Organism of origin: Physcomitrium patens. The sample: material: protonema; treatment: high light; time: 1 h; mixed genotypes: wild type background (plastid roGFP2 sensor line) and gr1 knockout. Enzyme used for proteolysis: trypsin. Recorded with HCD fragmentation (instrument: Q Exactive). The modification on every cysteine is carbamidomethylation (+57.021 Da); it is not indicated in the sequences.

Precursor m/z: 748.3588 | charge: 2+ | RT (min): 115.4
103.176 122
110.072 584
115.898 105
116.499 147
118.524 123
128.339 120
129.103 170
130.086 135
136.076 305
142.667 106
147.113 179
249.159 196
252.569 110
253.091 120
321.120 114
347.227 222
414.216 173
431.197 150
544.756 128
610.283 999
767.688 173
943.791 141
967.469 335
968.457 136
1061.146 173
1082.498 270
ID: YLHDGDFSVDSLK
ID confidence: 90%
PTMs: none | Formula: C67H98N16O23 | Calculated mass: 1494.6991 Da | Share of listed intensity explained: 67% | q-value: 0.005 | Organism: Physcomitrium patens
Peak assignments:
- 610.283: y11²⁺
- 110.072: H immonium
- 967.469: y9
- 136.076: Y immonium
- 1082.498: y10
- 347.227: y3
- 249.159: a2
- 147.113: y1
- 414.216: b3
- 129.103: y1-H2O
- 130.086: y1-NH3
- 253.091: int(HD)